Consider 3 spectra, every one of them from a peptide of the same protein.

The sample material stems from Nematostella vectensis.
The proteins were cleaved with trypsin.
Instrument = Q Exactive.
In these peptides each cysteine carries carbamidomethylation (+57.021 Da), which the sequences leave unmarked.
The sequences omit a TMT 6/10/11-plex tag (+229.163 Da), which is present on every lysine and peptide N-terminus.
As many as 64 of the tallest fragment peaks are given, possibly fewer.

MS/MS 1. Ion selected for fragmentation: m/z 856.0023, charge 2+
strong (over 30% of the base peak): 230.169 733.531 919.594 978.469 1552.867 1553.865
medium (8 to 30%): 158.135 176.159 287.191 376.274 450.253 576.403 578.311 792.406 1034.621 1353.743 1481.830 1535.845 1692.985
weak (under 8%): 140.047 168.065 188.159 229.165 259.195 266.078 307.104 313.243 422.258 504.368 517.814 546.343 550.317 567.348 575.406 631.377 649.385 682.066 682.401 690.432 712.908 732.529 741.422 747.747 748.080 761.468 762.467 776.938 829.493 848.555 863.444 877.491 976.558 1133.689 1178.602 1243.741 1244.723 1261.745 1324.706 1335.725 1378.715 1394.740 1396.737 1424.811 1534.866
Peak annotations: y1 (376.274), y2 (733.531), y3 (848.555), y4 (919.594), y5 (1034.621), y5^2+ (517.814), y6 (1133.689), y6^2+ (567.348), y7 (1261.745), y7^2+ (631.377), y8 (1424.811), y8^2+ (712.908), b1 (287.191), b2 (450.253), b3 (578.311), b5 (792.406), b6 (863.444), b7 (978.469), b8 (1335.725), y7-18 (1243.741), y7-17 (1244.723), a1 (259.195), a2 (422.258), a3 (550.317), tag ion (230.169)
Best candidate: GYQVDADKK
Reliability: almost certain, 99%

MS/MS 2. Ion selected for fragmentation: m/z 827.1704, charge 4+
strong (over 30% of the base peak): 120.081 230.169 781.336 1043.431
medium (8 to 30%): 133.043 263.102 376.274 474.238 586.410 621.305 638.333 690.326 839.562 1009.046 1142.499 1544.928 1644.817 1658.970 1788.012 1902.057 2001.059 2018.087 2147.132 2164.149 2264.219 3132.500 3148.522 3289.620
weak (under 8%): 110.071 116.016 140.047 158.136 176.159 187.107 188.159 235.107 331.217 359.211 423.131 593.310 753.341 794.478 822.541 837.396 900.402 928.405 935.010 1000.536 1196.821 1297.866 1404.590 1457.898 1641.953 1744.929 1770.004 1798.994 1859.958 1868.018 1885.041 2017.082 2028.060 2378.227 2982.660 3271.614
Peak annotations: y1 (376.274), y3 (586.410), y5 (839.562), y6 (1196.821), y7 (1297.866), y8 (1457.898), y9 (1544.928), y10 (1658.970), y11 (1788.012), y12 (1902.057), y13 (2017.082), y13^2+ (1009.046), y14 (2164.149), y16 (2378.227), b1 (359.211), b2 (474.238), b3 (621.305), b4 (781.336), b5 (928.405), b6 (1043.431), b7 (1142.499), b9 (1404.590), y5-17 (822.541), y10-17 (1641.953), y11-18 (1770.004), y12-17 (1885.041), y13-17^2+ (1000.536), y14-17 (2147.132), a1 (331.217), a3 (593.310), a4 (753.341), int DF-28 (235.107), int DF (263.102), int DFC (423.131), F immonium (120.081), C(cam) immonium (133.043), tag ion (230.169)
Best candidate: EDFCFDVFDNENSCTKPRPIK
Reliability: almost certain, 99%

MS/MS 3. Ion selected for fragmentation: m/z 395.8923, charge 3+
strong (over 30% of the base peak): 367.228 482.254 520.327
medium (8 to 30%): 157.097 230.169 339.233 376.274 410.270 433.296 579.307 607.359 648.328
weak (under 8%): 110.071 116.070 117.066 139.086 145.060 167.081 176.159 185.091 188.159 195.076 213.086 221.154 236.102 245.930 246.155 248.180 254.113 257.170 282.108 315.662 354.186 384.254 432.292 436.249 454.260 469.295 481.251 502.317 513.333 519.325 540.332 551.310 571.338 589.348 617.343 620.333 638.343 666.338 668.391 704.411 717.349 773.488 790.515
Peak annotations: y1 (376.274), y2 (433.296), y3 (520.327), y4 (607.359), y5 (704.411), b1 (367.228), b2 (482.254), b3 (579.307), b4 (666.338), y3-18 (502.317), y4-18 (589.348), b4-18 (648.328), a1 (339.233), a2 (454.260), a3 (551.310), a4 (638.343), int SG-28 (117.066), int SG (145.060), int PS-28 (157.097), int PS-18 (167.081), int PS (185.091), int DP (213.086), H immonium (110.071), tag ion (230.169)
Best candidate: HDPSSGK
Reliability: almost certain, 99%

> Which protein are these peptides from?
Uncharacterized protein (NEMVEDRAFT_v1g212, A7SBZ1).

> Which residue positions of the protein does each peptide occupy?
HDPSSGK (31-37), EDFCFDVFDNENSCTKPRPIK (295-315), GYQVDADKK (697-705).

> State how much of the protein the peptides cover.
Coverage: 37 of 727 residues, 5%.